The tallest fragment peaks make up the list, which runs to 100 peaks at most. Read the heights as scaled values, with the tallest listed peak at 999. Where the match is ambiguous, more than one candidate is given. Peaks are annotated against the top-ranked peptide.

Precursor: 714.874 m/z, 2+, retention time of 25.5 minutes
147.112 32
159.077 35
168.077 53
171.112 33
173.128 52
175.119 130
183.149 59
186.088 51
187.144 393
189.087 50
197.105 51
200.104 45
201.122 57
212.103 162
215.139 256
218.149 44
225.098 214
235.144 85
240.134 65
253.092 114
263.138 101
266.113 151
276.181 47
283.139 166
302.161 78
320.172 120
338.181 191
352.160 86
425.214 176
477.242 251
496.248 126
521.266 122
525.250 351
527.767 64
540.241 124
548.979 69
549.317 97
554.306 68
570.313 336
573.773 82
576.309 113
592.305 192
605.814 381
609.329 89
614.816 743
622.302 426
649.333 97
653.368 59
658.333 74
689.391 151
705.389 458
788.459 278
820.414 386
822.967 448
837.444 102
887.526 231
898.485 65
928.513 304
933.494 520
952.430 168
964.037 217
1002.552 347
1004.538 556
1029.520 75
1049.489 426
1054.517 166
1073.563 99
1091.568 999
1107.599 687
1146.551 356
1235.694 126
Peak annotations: {"175.119": "y1 +R", "521.266": "y5", "592.305": "y6 +A", "705.389": "y7 +L", "820.414": "y8 +D", "933.494": "y9 +L", "1004.538": "y10 +A", "1091.568": "y11 +S", "614.816": "y12 2+ +H", "658.333": "y13 2+ +S", "201.122": "b2 +LS", "338.181": "b3 +H", "425.214": "b4 +S", "496.248": "b5 +A", "609.329": "b6 +L", "837.444": "b8 +DL", "1073.563": "y11-H2O", "605.814": "y12-H2O 2+", "649.333": "y13-H2O 2+", "320.172": "b3-H2O", "173.128": "a2", "159.077": "int(SA)", "197.105": "int(SH-CO)", "225.098": "int(SH)"}
Likeliest peptide: LSHSALDLAGSTTR
Estimated confidence: secure
Mods: none | Monoisotopic mass: 1427.7369 Da | Bond coverage: 10 of 13 | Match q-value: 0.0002 | Stretches of unproven order: G10-T13
Probable co-eluting peptide: STVHDVVLVGGSTR (2+, m/z 713.88): b2 189.087, y5 477.242, b5 540.241, y6 576.309, y7 689.391, y8 788.459, y9 887.526, y10 1002.552

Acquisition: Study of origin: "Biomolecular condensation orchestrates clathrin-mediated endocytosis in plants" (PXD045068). The sample under study is from Arabidopsis thaliana. The study asks how the disordered TPLATE complex subunits AtEH1 and AtEH2 drive biomolecular condensation during clathrin-mediated endocytosis in plants. Proximity labelling with AtEH1 fused to TurboID in Arabidopsis cell suspension cultures identified proximal proteins, compared against a large set of TurboID experiments with unrelated baits. PSB-D Arabidopsis cell suspension cultures expressing AtEH1-linker-TurboID; biotinylated proteins streptavidin-enriched and digested; LC-MS/MS on Q Exactive; Mascot search; enrichment scored against unrelated-bait TurboID datasets. Recorded for this sample: strain: PSB-D; material: cell suspension culture. Proteins were proteolysed with trypsin. Instrument | Q Exactive.